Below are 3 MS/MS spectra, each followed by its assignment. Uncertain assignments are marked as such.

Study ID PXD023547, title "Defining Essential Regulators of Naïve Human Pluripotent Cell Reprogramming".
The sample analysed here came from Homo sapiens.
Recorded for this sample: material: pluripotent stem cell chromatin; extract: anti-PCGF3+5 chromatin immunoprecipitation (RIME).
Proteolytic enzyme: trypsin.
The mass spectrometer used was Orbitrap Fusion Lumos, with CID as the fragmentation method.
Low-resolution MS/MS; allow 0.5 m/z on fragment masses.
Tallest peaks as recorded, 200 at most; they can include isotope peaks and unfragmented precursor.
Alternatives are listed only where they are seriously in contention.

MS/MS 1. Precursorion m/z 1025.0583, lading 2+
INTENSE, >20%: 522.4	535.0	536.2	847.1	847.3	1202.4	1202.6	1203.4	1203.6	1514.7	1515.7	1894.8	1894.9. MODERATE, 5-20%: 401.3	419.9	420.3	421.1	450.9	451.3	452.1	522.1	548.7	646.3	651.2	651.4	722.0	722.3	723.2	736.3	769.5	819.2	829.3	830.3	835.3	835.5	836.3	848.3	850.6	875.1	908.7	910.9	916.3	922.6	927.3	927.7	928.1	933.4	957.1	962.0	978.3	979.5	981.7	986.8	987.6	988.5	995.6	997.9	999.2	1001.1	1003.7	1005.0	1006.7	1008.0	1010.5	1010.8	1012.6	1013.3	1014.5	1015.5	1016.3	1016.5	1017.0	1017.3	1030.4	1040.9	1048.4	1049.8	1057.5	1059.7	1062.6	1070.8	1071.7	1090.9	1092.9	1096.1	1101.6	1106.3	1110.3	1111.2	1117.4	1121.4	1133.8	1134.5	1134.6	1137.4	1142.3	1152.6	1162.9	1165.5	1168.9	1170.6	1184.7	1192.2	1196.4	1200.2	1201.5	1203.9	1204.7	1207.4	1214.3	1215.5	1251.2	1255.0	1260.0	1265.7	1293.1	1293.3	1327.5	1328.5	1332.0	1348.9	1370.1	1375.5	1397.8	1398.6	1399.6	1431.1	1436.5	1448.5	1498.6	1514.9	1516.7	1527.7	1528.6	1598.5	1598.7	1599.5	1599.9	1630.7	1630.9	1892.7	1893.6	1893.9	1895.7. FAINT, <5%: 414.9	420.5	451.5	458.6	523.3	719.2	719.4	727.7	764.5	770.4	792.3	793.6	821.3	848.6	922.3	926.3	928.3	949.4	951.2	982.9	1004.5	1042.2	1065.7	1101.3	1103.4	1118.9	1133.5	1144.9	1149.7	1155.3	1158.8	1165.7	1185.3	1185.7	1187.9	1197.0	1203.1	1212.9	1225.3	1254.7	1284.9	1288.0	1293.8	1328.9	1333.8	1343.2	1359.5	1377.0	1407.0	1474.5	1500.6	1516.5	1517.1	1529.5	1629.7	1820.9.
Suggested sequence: [+304.2071]-DDPSQS[-18.0106]ANLLAEAK[+304.2071] (85%)
Error: -0.7 ppm; Bond coverage: 12 of 13; From protein: Immunoglobulin G-binding protein A (spa, P38507); Order not shown by the fragments: P3-S4
Fragment ions: 451.3 (y1) | 522.4 (y2) | 523.3 (y2 M+1) | 535.0 (b2) | 536.2 (b2 M+1) | 651.4 (y3) | 719.2 (b4) | 722.3 (y4) | 829.3 (b5-H2O) | 835.5 (y5) | 847.1 (b5) | 916.3 (b6) | 1016.3 (prec-H2O²⁺) | 1062.6 (y7) | 1101.3 (b8) | 1133.5 (y8) | 1196.4 (b9-H2O) | 1202.6 (y9) | 1214.3 (b9) | 1327.5 (b10) | 1398.6 (b11) | 1399.6 (y11-H2O) | 1514.7 (y12) | 1527.7 (b12) | 1598.7 (b13) | 1629.7 (y13)

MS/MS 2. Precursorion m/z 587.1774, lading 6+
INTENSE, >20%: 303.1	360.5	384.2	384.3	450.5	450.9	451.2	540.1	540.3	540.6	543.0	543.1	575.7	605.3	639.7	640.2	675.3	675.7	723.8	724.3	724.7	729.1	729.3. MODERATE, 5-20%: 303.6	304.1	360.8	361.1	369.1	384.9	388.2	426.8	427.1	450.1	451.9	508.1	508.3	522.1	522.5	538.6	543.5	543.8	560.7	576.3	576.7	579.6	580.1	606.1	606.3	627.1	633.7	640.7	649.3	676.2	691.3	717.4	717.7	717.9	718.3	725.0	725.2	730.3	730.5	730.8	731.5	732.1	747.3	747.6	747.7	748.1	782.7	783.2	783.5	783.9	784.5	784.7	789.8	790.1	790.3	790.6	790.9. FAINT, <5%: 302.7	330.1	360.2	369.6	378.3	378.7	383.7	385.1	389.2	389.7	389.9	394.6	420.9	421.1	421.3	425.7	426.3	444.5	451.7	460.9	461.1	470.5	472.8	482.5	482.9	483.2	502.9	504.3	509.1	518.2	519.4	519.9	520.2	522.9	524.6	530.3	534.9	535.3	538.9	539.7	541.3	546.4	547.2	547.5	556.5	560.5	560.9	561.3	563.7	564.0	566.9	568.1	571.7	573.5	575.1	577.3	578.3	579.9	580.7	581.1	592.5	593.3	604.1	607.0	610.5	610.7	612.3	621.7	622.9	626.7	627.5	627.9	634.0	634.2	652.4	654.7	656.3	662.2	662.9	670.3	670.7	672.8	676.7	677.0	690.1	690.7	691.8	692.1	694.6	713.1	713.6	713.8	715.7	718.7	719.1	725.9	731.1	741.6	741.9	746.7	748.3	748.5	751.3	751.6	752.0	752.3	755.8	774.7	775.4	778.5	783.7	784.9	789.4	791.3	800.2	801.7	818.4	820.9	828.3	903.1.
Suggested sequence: [+304.2071]-K[+304.2071]LNDAQAPK[+304.2071]EEDN[+0.9840]NK[+304.2071]PGK[+304.2071] (65%) / [+304.2071]-K[+304.2071]LNDAQAPK[+304.2071]EEDNN[+0.9840]K[+304.2071]PGK[+304.2071] (20%) / [+304.2071]-K[+304.2071]LNDAQ[+0.9840]APK[+304.2071]EEDNNK[+304.2071]PGK[+304.2071] (10%)
From protein: Immunoglobulin G-binding protein A (spa, P38507)
Fragment ions (first sequence): 303.1 (y3²⁺) | 451.2 (y1) | 540.3 (b4²⁺) | 575.7 (b5²⁺) | 605.3 (y3) | 606.1 (y3 M+1) | 675.3 (b7²⁺) | 723.8 (b8²⁺ or y11³⁺)

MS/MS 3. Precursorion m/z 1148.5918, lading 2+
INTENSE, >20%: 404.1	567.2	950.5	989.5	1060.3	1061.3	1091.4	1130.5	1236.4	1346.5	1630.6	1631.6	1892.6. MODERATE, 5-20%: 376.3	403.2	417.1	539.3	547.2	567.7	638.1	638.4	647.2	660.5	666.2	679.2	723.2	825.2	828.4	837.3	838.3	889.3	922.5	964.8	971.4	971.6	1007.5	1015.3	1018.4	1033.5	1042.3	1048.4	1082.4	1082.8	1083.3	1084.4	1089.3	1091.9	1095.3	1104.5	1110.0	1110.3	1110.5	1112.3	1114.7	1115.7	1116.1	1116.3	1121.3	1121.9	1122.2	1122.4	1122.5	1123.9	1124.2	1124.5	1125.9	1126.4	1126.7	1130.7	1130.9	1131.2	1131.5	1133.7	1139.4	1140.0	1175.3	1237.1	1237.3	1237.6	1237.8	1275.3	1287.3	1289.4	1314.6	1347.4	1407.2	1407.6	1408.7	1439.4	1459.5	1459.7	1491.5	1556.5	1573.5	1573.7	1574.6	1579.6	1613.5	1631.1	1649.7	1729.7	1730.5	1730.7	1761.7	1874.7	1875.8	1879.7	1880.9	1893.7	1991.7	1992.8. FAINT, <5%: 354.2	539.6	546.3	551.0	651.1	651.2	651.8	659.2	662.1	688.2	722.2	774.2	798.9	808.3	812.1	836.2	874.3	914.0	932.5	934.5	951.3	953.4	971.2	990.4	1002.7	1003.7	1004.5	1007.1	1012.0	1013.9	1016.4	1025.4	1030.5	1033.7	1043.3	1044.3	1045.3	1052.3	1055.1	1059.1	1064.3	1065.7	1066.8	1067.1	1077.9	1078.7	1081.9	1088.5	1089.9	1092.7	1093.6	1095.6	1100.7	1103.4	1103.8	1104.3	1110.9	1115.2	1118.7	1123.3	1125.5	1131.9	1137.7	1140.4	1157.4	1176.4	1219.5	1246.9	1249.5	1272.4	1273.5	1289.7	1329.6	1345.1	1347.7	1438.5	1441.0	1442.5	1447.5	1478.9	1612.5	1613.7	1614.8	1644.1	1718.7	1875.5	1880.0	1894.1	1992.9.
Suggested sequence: [+304.2071]-VYVGNLGNN[+0.9840]GNK[+114.0317]TELER (90%)
Error: +1.0 ppm; Bond coverage: 12 of 16; From protein: Serine/arginine-rich splicing factor 3 (SRSF3, P84103); Order not shown by the fragments: G10-N11, T13-E14, L15-R17
Fragment ions: 376.3 (a1) | 404.1 (b1) | 417.1 (y3) | 567.2 (b2) | 647.2 (y5) | 666.2 (b3) | 723.2 (b4) | 837.3 (b5) | 838.3 (b5 M+1) | 889.3 (y6) | 922.5 (a6) | 950.5 (b6) | 989.5 (b7-H2O) | 1007.5 (b7) | 1042.3 (y8-H2O) | 1060.3 (y8) | 1061.3 (y8 M+1) | 1104.5 (b8-NH3) | 1157.4 (y9-H2O) | 1175.3 (y9) | 1176.4 (y9 M+1) | 1219.5 (b9-NH3) | 1236.4 (b9) | 1289.4 (y10) | 1346.5 (y11) | 1347.4 (y11 M+1) | 1407.6 (b11) | 1408.7 (b11 M+1) | 1459.5 (y12) | 1573.5 (y13) | 1630.6 (y14) | 1649.7 (b12) | 1729.7 (y15) | 1874.7 (y16-H2O) | 1879.7 (b14) | 1892.6 (y16) | 1893.7 (y16 M+1)